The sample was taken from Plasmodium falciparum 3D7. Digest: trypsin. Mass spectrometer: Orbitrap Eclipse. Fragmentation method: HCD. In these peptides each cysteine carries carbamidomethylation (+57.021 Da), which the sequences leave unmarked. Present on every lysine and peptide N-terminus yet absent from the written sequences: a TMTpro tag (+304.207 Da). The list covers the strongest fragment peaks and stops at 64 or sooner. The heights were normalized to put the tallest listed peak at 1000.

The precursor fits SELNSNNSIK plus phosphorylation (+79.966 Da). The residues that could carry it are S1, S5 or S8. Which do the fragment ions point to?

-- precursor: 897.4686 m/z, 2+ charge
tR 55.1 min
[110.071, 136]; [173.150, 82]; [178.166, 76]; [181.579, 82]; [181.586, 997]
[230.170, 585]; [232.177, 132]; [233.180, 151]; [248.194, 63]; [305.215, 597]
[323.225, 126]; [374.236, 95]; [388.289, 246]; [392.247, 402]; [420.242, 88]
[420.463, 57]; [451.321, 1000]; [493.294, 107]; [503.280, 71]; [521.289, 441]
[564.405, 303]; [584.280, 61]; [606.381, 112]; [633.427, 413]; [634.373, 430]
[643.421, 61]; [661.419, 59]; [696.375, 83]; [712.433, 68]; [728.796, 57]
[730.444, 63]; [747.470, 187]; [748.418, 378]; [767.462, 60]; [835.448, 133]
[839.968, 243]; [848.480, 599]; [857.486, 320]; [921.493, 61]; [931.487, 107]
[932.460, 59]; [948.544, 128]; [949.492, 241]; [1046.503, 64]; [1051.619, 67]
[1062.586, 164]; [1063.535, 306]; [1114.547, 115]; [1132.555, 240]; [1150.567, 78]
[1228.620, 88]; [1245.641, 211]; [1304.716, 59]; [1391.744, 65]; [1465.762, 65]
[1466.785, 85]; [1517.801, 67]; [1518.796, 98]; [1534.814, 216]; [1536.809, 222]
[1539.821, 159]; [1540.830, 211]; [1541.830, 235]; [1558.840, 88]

site: S8 | peptide: SELNSNNS[Phospho]IK. S8 fits b5 at 835.448, b6 at 949.492 and b7 at 1063.535; the alternative, S5, fails to. Checked against b1 at 392.247, b2 at 521.289 and b3 at 634.373: S8 fits, no fit for S1.

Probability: 0.99
Ions assigned: 305.22 is whole tag | 392.25 is b1 | 451.32 is y1 | 493.29 is a2 | 503.28 is b2-H2O | 521.29 is b2 | 564.41 is y2 | 606.38 is a3 | 633.43 is y3-H3PO4 | 634.37 is b3 | 747.47 is y4-H3PO4 | 748.42 is b4 | 835.45 is b5 | 848.48 is precursor-H3PO4²⁺ | 921.49 is a6 | 931.49 is b6-H2O | 932.46 is b6-NH3 | 948.54 is y6-H3PO4 | 949.49 is b6 | 1062.59 is y7-H3PO4 | 1063.54 is b7 | 1132.56 is b8-H3PO4 | 1245.64 is b9-H3PO4 | 1304.72 is y9-H3PO4